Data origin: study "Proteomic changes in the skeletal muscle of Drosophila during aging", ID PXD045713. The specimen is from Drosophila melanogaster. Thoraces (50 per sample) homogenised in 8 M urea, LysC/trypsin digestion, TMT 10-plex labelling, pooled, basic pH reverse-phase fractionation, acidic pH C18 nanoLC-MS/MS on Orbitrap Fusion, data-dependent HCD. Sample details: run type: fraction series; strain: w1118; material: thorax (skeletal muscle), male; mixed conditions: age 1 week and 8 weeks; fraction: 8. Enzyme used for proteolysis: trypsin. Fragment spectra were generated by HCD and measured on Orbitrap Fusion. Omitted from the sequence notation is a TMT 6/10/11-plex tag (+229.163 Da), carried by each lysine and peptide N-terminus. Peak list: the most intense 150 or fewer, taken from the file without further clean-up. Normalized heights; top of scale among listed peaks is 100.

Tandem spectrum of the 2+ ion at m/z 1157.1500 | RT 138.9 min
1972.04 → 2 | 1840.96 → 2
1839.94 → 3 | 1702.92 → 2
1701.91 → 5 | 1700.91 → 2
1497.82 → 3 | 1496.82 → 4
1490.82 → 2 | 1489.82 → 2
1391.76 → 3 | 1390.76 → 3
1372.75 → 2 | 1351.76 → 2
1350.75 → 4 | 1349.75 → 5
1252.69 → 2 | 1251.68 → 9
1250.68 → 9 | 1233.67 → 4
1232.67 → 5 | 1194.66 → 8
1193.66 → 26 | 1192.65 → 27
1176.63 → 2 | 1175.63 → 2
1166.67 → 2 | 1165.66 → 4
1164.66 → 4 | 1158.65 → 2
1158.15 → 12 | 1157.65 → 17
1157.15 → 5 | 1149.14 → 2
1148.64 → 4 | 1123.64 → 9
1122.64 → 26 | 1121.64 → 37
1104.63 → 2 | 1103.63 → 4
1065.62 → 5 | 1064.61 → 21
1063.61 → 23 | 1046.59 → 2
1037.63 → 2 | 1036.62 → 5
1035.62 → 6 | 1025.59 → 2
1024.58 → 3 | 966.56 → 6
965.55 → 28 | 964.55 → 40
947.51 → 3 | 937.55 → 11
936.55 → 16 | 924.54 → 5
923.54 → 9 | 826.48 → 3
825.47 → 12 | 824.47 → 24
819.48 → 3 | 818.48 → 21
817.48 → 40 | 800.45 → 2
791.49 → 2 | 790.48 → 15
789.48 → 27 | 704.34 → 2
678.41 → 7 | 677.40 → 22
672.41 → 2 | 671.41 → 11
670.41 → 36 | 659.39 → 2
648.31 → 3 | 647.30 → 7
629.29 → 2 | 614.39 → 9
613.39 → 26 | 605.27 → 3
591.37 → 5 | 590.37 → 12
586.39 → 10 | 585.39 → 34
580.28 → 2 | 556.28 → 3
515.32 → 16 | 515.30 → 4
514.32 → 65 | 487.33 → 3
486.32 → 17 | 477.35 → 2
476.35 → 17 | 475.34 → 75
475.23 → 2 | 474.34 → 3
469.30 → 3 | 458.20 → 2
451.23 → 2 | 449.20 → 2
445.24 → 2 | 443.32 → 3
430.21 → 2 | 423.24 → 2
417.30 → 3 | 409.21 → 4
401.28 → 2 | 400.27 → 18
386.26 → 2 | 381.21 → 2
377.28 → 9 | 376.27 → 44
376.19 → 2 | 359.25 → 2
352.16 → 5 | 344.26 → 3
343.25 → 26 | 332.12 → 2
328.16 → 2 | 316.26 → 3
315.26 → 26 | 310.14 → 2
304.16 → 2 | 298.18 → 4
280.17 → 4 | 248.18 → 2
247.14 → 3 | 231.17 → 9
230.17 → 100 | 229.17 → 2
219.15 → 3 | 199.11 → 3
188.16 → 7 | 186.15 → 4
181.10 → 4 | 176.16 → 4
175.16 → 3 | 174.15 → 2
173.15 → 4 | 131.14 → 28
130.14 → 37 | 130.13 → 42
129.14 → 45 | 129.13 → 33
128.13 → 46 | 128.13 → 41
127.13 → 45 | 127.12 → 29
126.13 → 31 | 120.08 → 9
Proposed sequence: IGNVGFFVEPTVFSDVK (high)
Modifications: only the fixed ones
Molecular formula: C104[13C]8H171N21[15N]2O29
Precursor mass error: +1.4 ppm
Order taken from the database: none
Annotated peaks:
Imm-F	120.08
reporter ion	126.13
reporter ion	127.12
reporter ion	127.13
reporter ion	128.13
reporter ion	128.13
reporter ion	129.13
reporter ion	129.14
reporter ion	130.13
reporter ion	130.14
reporter ion	131.14
internal-PT-H2O	181.10
internal-PT	199.11
internal-FV-CO	219.15
tag ion	230.17
tag ion iso1	231.17
internal-FV	247.14
internal-PTV-H2O	280.17
internal-PTV	298.18
internal-VGF	304.16
a1	315.26
a1 iso1	316.26
internal-GNVG	328.16
b1	343.25
b1 iso1	344.26
internal-GFF	352.16
y1-NH3	359.25
internal-FVE	376.19
y1	376.27
y1 iso1	377.28
b2	400.27
b2 iso1	401.28
internal-PTVF	445.24
internal-VFSD	449.20
internal-VGFF	451.23
y2	475.34
y2 iso1	476.35
y2 iso2	477.35
a3	486.32
a3 iso1	487.33
b3	514.32
b3 iso1	515.32
a4	585.39
a4 iso1	586.39
y3	590.37
y3 iso1	591.37
b4	613.39
b4 iso1	614.39
internal-PTVFSD	647.30
internal-PTVFSD iso1	648.31
y4-H2O	659.39
b5	670.41
b5 iso1	671.41
b5 iso2	672.41
y4	677.40
y4 iso1	678.41
a6	789.48
a6 iso1	790.48
a6 iso2	791.49
b6-NH3	800.45
b6	817.48
b6 iso1	818.48
b6 iso2	819.48
y5	824.47
y5 iso1	825.47
y5 iso2	826.48
y6	923.54
y6 iso1	924.54
a7	936.55
a7 iso1	937.55
b7-NH3	947.51
b7	964.55
b7 iso1	965.55
b7 iso2	966.56
y7	1024.58
y7 iso1	1025.59
a8	1035.62
a8 iso1	1036.62
a8 iso2	1037.63
b8-NH3	1046.59
b8	1063.61
b8 iso1	1064.61
b8 iso2	1065.62
y8-H2O	1103.63
y8-H2O iso1	1104.63
y8	1121.64
y8 iso1	1122.64
y8 iso2	1123.64
precursor-NH3++	1148.64
precursor-NH3++ iso1	1149.14
precursor++	1157.15
a9	1164.66
a9 iso1	1165.66
a9 iso2	1166.67
b9-NH3	1175.63
b9-NH3 iso1	1176.63
b9	1192.65
b9 iso1	1193.66
b9 iso2	1194.66
y9-H2O	1232.67
y9-H2O iso1	1233.67
y9	1250.68
y9 iso1	1251.68
y9 iso2	1252.69
y10	1349.75
y10 iso1	1350.75
y10 iso2	1351.76
b11-H2O	1372.75
b11	1390.76
b11 iso1	1391.76
b12	1489.82
b12 iso1	1490.82
y11	1496.82
y11 iso1	1497.82
y13	1700.91